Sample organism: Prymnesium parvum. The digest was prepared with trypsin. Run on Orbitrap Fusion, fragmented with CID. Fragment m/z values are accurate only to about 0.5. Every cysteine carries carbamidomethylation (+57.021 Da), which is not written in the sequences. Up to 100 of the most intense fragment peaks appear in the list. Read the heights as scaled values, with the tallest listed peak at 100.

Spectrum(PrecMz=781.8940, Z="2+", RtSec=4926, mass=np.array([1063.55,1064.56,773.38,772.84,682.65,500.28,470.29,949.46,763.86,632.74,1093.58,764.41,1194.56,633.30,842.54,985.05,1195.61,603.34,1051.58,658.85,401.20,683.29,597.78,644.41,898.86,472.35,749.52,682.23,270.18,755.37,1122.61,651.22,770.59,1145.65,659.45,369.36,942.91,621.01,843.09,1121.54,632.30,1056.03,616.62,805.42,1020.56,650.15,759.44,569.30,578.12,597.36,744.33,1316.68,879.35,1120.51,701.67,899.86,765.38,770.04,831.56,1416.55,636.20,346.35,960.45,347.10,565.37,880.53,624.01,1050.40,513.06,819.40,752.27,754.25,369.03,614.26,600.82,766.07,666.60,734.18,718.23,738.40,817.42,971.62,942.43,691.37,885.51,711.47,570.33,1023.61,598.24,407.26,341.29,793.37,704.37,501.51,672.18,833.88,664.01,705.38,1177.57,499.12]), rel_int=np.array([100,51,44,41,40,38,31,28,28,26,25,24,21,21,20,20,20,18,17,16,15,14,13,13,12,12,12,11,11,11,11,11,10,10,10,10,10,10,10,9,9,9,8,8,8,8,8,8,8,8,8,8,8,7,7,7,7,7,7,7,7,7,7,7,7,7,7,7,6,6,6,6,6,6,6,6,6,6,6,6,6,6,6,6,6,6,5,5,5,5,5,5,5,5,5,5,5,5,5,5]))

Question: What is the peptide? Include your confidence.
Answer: VVAVMPFSEPTTER
Estimated confidence: very strong

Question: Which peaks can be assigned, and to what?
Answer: 603.34 y5 | 819.40 y7 | 1063.55 y9 | 1194.56 y10 | 597.78 y10(2+) | 682.65 y12(2+) | 270.18 b3 | 369.36 b4 | 500.28 b5 | 597.36 b6 | 744.33 b7 | 831.56 b8 | 960.45 b9 | 949.46 y8-NH3 | 1177.57 y10-NH3 | 942.43 b9-H2O | 341.29 a4 | 472.35 a5 | 569.30 a6 | 773.38 parent-H2O(2+) | 1064.56 y9 13C | 1195.61 y10 13C

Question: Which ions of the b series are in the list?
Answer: b3, b4, b5, b6, b7, b8 and b9.

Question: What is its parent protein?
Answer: SOUL heme-binding protein (AB1Y20_001072, A0AB34KAX1), residues 335 to 348.